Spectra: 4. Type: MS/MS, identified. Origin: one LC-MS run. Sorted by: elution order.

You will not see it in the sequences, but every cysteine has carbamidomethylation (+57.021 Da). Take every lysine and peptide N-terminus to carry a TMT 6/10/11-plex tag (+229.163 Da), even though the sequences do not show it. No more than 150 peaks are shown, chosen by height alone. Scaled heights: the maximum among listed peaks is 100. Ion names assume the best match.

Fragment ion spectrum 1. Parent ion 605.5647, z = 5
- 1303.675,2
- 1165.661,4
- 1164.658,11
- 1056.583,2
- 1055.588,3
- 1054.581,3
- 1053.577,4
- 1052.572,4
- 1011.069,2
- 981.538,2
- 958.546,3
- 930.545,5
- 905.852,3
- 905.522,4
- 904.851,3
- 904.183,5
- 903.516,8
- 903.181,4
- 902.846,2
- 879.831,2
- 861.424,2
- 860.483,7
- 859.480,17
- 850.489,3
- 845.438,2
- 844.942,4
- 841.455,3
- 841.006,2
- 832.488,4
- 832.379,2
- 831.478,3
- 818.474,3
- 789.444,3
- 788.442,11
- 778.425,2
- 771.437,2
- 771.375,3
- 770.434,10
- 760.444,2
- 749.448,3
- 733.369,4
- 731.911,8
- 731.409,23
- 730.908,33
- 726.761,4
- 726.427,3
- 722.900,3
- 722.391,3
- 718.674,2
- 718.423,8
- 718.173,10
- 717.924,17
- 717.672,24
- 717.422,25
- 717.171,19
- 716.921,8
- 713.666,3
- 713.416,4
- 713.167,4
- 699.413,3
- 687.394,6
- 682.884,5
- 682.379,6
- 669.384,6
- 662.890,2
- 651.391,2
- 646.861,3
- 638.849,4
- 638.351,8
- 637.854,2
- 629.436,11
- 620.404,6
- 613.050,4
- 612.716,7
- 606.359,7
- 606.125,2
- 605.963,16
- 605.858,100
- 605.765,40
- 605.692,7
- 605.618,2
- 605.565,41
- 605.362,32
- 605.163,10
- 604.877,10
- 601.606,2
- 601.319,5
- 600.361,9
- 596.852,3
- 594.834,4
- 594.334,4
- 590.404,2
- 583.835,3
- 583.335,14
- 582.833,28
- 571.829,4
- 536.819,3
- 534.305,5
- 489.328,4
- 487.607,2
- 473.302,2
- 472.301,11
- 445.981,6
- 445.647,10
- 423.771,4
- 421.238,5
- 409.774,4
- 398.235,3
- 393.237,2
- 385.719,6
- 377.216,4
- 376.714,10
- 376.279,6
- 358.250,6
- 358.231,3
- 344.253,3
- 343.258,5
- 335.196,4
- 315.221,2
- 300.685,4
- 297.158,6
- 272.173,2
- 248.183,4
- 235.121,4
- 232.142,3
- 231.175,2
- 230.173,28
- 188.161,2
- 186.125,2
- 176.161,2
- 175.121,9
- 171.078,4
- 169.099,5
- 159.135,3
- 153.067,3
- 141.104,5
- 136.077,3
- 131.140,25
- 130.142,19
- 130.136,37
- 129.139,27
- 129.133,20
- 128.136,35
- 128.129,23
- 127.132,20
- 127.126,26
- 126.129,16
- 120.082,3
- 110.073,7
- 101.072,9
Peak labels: 101.072 (immonium Q), 120.082 (immonium F), 126.129 (reporter), 127.126 (reporter), 127.132 (reporter), 128.129 (reporter), 128.136 (reporter), 129.133 (reporter), 129.139 (reporter), 130.136 (reporter), 130.142 (reporter), 131.140 (reporter), 230.173 (intact tag), 231.175 (intact tag 13C), 358.231 (b1), 358.250 (b2²⁺), 376.279 (y1), 423.771 (b3²⁺), 445.647 (y5³⁺), 445.981 (y5³⁺ 13C), 472.301 (b4²⁺), 489.328 (y4²⁺), 536.819 (b5²⁺), 594.334 (b6²⁺), 594.834 (b6²⁺ 13C), 605.362 (p⁵⁺), 605.565 (p⁵⁺ 13C), 605.765 (p⁵⁺ 13C2), 605.963 (p⁵⁺ 13C3), 612.716 (y10³⁺), 613.050 (y10³⁺ 13C), 620.404 (y3), 722.900 (b9²⁺), 726.427 (y13³⁺), 726.761 (y13³⁺ 13C), 778.425 (b10-H2O²⁺), 844.942 (b11²⁺), 845.438 (b11²⁺ 13C)
Leading candidate: QKMPEDGLSEDKKPFK selected as M+1 (confidence 0.90)
Molecular formula: C122[13C]20H233N26[15N]5O37S
Intensity explained: 41%
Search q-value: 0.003

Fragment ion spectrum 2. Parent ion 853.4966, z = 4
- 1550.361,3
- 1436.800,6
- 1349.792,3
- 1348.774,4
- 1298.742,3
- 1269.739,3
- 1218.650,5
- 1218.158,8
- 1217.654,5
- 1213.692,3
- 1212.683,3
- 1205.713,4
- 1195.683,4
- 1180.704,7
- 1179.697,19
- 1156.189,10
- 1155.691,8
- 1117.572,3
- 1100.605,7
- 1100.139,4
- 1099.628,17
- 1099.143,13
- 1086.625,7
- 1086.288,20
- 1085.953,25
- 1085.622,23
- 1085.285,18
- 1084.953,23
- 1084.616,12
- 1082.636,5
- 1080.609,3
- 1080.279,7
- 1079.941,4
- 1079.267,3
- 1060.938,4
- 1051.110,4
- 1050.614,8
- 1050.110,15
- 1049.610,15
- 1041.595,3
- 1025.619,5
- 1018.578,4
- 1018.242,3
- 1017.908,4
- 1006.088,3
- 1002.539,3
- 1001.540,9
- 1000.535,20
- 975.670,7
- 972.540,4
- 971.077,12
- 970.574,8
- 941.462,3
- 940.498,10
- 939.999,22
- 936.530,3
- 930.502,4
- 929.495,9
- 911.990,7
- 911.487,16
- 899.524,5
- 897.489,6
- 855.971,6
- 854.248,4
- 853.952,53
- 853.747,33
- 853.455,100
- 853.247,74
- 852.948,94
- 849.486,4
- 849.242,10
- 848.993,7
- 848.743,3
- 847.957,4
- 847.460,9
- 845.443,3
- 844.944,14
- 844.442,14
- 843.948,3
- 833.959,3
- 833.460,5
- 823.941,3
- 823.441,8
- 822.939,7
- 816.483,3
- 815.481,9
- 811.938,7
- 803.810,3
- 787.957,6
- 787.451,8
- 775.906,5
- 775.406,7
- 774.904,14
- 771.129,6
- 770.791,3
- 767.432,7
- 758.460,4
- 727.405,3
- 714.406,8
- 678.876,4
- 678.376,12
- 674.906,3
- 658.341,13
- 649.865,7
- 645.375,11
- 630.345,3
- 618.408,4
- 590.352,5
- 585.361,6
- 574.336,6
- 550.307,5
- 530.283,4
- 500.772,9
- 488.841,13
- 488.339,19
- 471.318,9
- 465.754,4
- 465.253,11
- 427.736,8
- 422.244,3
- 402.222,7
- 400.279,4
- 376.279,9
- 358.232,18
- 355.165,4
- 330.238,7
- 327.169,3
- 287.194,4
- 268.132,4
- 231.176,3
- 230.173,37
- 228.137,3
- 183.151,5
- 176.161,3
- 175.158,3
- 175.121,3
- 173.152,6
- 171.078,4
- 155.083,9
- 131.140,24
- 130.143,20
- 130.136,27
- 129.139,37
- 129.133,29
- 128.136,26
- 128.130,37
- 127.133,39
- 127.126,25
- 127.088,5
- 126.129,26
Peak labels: 126.129 (reporter), 127.126 (reporter), 127.133 (reporter), 128.130 (reporter), 128.136 (reporter), 129.133 (reporter), 129.139 (reporter), 130.136 (reporter), 130.143 (reporter), 131.140 (reporter), 228.137 (int(GAV)), 230.173 (intact tag), 231.176 (intact tag 13C), 330.238 (a1), 358.232 (b1), 376.279 (y1), 471.318 (b2), 488.339 (y4²⁺), 488.841 (y4²⁺ 13C), 585.361 (b3), 618.408 (y3), 714.406 (b4), 770.791 (y16³⁺), 771.129 (y16³⁺ 13C), 787.451 (y9²⁺), 787.957 (y9²⁺ 13C), 803.810 (y17³⁺), 848.743 (p-NH3⁴⁺), 848.993 (p-NH3⁴⁺ 13C), 849.242 (p-NH3⁴⁺ 13C2), 849.486 (p-NH3⁴⁺ 13C3), 911.487 (b7-H2O), 929.495 (b7), 930.502 (b7 13C), 970.574 (y12²⁺), 971.077 (y12²⁺ 13C), 972.540 (a8), 975.670 (y4), 1000.535 (b8), 1001.540 (b8 13C), 1002.539 (b8 13C2), 1006.088 (y13²⁺), 1017.908 (y24³⁺), 1018.242 (y24³⁺ 13C), 1018.578 (y24³⁺ 13C2), 1049.610 (y14²⁺), 1050.110 (y14²⁺ 13C), 1050.614 (y14²⁺ 13C2), 1051.110 (y14²⁺ 13C3), 1099.143 (y15²⁺), 1155.691 (y16²⁺), 1156.189 (y16²⁺ 13C), 1212.683 (b10), 1213.692 (b10 13C), 1217.654 (b21²⁺), 1218.158 (b21²⁺ 13C), 1218.650 (b21²⁺ 13C2)
Leading candidate: QLNETGGAVLVSAPIRPEEQDKLEK selected as M+2 (confidence 0.99)
Molecular formula: C141[13C]12H257N36[15N]3O47
Intensity explained: 41%
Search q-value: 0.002

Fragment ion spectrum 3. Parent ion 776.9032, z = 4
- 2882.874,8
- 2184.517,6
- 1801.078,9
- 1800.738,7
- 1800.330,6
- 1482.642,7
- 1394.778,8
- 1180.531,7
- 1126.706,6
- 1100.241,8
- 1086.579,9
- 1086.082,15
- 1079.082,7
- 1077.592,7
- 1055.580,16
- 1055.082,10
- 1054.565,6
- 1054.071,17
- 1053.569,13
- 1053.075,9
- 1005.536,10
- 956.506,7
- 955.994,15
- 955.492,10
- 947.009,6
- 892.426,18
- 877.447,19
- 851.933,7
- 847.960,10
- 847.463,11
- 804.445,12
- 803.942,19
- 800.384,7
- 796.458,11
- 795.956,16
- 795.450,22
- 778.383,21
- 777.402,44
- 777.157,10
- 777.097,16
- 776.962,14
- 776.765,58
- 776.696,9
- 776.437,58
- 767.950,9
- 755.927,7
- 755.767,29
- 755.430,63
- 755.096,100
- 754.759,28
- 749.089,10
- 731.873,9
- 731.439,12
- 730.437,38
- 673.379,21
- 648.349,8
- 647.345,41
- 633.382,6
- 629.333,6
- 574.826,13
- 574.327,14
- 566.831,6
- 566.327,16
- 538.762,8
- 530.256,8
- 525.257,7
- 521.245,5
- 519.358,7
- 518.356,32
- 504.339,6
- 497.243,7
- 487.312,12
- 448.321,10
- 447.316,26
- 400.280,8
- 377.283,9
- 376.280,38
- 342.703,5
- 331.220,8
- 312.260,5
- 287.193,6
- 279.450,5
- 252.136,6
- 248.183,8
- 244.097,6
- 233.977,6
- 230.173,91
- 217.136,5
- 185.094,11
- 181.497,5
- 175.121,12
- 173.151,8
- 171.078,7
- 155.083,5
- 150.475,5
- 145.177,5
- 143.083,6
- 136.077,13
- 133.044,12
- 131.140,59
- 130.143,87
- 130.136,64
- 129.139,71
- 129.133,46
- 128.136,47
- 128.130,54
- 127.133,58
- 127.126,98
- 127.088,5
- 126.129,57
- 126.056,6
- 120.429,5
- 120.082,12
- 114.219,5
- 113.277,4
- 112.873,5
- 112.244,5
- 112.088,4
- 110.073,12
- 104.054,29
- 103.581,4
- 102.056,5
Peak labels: 102.056 (immonium E), 104.054 (immonium M), 120.082 (immonium F), 126.129 (reporter), 127.126 (reporter), 127.133 (reporter), 128.130 (reporter), 128.136 (reporter), 129.133 (reporter), 129.139 (reporter), 130.136 (reporter), 130.143 (reporter), 131.140 (reporter), 133.044 (immonium C(cam)), 230.173 (intact tag), 287.193 (b1), 376.280 (y1), 377.283 (y1 13C), 400.280 (b2), 447.316 (y2), 448.321 (y2 13C), 487.312 (b3), 518.356 (y3), 519.358 (y3 13C), 629.333 (b4-H2O), 633.382 (y4), 647.345 (b4), 648.349 (b4 13C), 730.437 (y5), 731.439 (y5 13C), 803.942 (y10²⁺), 804.445 (y10²⁺ 13C), 847.463 (y11²⁺), 847.960 (y11²⁺ 13C), 877.447 (int(PFKCD)), 892.426 (b6), 955.492 (y13²⁺), 955.994 (y13²⁺ 13C)
Leading candidate: GISCMNTTVSESPFKCDPDAAK selected as M+2 (confidence 0.99)
Molecular formula: C123[13C]12H219N30[15N]3O43S3
Intensity explained: 53%
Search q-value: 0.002

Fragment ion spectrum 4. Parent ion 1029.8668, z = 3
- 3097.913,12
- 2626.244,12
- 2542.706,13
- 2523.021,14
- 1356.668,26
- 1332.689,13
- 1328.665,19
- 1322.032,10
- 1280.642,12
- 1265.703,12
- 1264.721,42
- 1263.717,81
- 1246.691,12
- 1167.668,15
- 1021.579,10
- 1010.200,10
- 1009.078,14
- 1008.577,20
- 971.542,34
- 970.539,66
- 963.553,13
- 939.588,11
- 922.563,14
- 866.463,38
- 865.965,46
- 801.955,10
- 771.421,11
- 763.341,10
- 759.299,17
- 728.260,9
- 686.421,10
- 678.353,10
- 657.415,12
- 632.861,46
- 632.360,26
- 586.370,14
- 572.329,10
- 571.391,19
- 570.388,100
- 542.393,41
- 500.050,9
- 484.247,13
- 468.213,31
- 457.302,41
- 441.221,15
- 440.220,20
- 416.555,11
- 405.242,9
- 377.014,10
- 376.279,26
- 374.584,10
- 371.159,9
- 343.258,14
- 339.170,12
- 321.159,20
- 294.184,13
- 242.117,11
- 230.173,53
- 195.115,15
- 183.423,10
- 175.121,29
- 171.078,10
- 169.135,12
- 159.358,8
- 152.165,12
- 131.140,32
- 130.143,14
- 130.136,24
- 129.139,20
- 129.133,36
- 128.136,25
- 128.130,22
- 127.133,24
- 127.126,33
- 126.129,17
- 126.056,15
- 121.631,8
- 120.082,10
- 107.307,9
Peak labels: 126.129 (reporter), 127.126 (reporter), 127.133 (reporter), 128.130 (reporter), 128.136 (reporter), 129.133 (reporter), 129.139 (reporter), 130.136 (reporter), 130.143 (reporter), 131.140 (reporter), 175.121 (y1), 195.115 (int(PP)), 230.173 (intact tag), 242.117 (int(PGS)), 294.184 (int(PPV)), 339.170 (int(PPGS)), 343.258 (b1), 371.159 (int(PGSE)), 457.302 (b2), 468.213 (int(PPGSE)), 484.247 (int(PASEV)), 542.393 (a3), 570.388 (b3), 571.391 (b3 13C), 586.370 (y5), 632.360 (y12²⁺), 632.861 (y12²⁺ 13C), 865.965 (y17²⁺), 866.463 (y17²⁺ 13C), 922.563 (b7), 970.539 (y9), 971.542 (y9 13C), 1246.691 (y12-NH3), 1263.717 (y12), 1264.721 (y12 13C), 1356.668 (b11)
Leading candidate: INLPPSAGCGCPPGSEPPVPASEVQALR selected as M+1 (confidence 0.90)
Molecular formula: C130[13C]4H217N36[15N]O42S2
Intensity explained: 67%
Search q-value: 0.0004

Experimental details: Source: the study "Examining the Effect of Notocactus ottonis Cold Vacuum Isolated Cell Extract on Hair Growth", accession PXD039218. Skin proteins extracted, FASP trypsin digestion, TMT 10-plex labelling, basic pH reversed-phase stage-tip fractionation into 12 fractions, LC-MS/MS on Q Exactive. Recorded for this sample: organism: Mus musculus; material: skin; treatment: vehicle (propylene glycol, ethanol, water); time: 1 week; fraction: 4. Proteins were digested with trypsin. Acquired on Q Exactive with HCD.